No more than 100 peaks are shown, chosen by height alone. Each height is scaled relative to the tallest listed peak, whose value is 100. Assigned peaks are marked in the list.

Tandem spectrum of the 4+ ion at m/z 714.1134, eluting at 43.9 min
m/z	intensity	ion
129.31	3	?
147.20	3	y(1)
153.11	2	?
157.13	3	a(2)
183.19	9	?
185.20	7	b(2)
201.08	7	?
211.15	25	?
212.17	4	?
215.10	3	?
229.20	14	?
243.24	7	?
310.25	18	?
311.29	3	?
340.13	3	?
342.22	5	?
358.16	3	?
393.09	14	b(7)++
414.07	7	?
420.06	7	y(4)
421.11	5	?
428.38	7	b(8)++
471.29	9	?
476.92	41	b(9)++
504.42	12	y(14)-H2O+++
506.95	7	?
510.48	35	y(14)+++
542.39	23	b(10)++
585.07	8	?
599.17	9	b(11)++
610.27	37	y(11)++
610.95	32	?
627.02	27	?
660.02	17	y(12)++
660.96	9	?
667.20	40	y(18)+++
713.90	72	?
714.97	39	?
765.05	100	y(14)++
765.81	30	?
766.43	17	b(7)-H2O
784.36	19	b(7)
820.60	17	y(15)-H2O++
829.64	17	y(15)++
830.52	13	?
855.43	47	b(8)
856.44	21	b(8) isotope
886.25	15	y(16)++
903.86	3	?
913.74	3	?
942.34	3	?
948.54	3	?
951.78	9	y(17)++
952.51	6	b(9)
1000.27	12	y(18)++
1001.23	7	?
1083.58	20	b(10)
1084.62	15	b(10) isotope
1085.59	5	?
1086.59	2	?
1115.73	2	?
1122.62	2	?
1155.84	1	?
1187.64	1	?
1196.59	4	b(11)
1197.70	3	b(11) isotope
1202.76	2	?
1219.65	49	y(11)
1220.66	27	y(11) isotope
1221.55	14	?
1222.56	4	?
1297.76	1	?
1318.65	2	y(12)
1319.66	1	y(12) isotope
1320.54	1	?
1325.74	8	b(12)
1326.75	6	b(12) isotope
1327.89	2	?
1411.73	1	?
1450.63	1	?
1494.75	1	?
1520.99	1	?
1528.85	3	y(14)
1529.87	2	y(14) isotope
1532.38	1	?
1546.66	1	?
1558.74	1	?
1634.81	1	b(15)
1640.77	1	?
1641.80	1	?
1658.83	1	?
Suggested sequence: LAARQEDAPMIEPLVPEETKQSSGEK [99%]
Theoretical neutral mass: 2852.4226 Da | Bond coverage: 11 of 25 | From protein: Band 4.1-like protein 3 (Epb41l3, Q9WV92) | Protein positions: 605-630 | Protein's organism: Mus musculus | Neutral mass: 2852.424 Da | Order not fixed by the main ion series: L1-A2, A3-D7, P13-L14, P16-S22, S23-E25

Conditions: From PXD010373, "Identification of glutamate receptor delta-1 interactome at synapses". The specimen is from Mus musculus. Digestion: trypsin. Peptides were fragmented with HCD and the spectra were recorded on Orbitrap Fusion Lumos. The fragment scans are low resolution (about ±0.5 m/z).